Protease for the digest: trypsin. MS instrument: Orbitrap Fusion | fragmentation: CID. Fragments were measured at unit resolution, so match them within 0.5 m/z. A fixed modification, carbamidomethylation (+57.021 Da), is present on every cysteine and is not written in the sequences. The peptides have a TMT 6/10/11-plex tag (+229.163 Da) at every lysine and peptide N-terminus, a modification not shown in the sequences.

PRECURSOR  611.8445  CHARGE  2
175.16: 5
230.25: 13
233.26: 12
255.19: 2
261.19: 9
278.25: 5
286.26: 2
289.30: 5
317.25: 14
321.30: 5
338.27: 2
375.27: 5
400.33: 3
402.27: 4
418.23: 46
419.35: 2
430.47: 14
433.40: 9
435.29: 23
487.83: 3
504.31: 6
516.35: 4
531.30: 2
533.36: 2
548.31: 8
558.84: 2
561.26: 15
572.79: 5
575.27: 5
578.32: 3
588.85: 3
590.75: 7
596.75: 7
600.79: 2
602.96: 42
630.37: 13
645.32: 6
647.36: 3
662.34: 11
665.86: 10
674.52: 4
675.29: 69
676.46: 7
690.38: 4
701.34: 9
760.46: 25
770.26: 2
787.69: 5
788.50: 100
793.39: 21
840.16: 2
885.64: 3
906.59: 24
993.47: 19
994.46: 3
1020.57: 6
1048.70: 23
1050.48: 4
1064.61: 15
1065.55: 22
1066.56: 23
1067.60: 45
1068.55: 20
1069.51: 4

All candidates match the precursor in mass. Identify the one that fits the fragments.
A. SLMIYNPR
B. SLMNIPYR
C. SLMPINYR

Result: B, SLMNIPYR. Matched b and y fragment ions: 9 for A, 14 for B and 10 for C.

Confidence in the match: 0.99
Matched peaks: 175.16 is y1 | 338.27 is y2 | 435.29 is y3 | 548.31 is y4 | 662.34 is y5 | 793.39 is y6 | 906.59 is y7 | 317.25 is b1 | 430.47 is b2 | 561.26 is b3 | 675.29 is b4 | 788.50 is b5 | 885.64 is b6 | 1048.70 is b7 | 321.30 is y2-NH3 | 418.23 is y3-NH3 | 531.30 is y4-NH3 | 645.32 is y5-NH3 | 289.30 is a1 | 402.27 is a2 | 533.36 is a3 | 760.46 is a5 | 1020.57 is a7 | 602.96 is p-H2O²⁺ | 419.35 is y3-NH3 M+1 | 676.46 is b4 M+1